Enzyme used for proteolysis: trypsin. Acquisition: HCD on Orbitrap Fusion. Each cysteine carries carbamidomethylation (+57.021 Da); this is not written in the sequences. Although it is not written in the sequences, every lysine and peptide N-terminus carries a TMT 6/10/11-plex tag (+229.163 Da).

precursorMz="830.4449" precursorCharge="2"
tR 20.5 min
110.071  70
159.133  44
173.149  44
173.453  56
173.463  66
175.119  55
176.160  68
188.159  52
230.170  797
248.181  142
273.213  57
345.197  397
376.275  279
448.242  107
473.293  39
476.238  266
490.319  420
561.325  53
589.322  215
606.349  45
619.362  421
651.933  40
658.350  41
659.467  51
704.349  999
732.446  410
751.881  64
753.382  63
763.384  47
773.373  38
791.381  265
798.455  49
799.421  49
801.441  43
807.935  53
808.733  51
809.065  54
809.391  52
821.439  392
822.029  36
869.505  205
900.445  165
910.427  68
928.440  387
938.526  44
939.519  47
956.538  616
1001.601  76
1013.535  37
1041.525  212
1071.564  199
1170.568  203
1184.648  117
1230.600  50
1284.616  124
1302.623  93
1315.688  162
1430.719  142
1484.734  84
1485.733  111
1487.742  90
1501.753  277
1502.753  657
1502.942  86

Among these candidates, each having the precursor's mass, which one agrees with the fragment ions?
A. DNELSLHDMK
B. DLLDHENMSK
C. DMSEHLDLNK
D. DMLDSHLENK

(D)

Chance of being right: 0.99
Explained peaks:
- b4, 704.35
- intact tag, 230.17
- y6, 956.54
- y3, 619.36
- y2, 490.32
- y4, 732.45
- b1, 345.20
- p-H2O^2, 821.44
- b6, 928.44
- y1, 376.28
- b2, 476.24
- b5, 791.38
- b3, 589.32
- b7, 1041.53
- y5, 869.51
- b8, 1170.57
- y7, 1071.56
- a6, 900.45
- y9, 1315.69
- b9, 1284.62
- y8, 1184.65
- a2, 448.24
- immonium H, 110.07
- b6-H2O, 910.43
- a3, 561.33
- a5, 763.38
- y6-NH3, 939.52
- y6-H2O, 938.53
- y9^2, 658.35
- y2-NH3, 473.29
- b5-H2O, 773.37
- a7, 1013.54